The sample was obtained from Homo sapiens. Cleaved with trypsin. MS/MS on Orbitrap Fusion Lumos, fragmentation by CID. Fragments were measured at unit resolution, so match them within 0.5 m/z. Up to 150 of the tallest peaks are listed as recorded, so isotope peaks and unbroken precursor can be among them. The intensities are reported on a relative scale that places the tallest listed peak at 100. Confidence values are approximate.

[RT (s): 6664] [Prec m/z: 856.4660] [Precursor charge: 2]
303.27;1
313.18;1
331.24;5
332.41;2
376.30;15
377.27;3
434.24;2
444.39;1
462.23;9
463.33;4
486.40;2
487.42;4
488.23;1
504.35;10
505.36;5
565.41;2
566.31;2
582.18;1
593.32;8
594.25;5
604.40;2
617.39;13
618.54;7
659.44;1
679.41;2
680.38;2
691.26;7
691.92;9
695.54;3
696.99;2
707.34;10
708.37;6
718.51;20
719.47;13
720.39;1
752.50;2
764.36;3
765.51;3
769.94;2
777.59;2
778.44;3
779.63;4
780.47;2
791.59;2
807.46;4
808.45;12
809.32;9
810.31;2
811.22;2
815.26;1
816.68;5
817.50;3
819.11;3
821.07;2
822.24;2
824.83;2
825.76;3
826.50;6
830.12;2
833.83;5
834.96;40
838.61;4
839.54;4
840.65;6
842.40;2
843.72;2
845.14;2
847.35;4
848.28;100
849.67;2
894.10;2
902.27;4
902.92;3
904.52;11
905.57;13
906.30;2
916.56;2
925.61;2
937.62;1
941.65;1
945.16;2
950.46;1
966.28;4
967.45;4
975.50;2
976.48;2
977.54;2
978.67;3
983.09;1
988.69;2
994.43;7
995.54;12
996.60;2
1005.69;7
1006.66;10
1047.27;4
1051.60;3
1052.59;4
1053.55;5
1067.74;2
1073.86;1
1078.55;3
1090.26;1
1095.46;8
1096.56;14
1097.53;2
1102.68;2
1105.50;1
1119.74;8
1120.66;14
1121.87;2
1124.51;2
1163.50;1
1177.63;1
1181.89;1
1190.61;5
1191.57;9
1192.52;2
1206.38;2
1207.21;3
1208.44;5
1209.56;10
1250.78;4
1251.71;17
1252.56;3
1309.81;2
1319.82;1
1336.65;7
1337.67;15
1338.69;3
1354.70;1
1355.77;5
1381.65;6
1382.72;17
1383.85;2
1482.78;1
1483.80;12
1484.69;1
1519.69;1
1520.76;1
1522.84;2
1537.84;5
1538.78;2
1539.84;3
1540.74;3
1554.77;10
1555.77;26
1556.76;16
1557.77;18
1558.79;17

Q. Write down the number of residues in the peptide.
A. 10 residues long.

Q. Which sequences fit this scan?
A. (+229.16)-TMMNTWTLQK(+229.16), probability 99%

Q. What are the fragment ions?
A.
ion	m/z
b1	331.24
y1	376.30
y1 iso1	377.27
b2	462.23
y2	504.35
a3	565.41
b3	593.32
y3	617.39
y3 iso1	618.54
a4	679.41
b4	707.34
y4	718.51
b5	808.45
precursor-NH3^2+	848.28
y5	904.52
b6-H2O	976.48
b6	994.43
y6	1005.69
b7-NH3	1078.55
b7	1095.46
y7-NH3	1102.68
y7	1119.74
b8-H2O	1190.61
b8-NH3	1191.57
b8-NH3 iso1	1192.52
y8	1250.78
b9	1336.65
y9	1381.65

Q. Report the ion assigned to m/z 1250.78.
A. The signal at m/z 1250.78 is annotated y8: the last 8 residues (MNTWTLQK), charge 1+.

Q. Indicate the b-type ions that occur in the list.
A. b1, b2, b3, b4, b5, b6, b7 and b9.

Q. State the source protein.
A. Endoplasmic reticulum aminopeptidase 1 (ERAP1, Q9NZ08), residues 519 to 528.

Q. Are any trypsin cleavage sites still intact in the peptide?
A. The peptide contains none.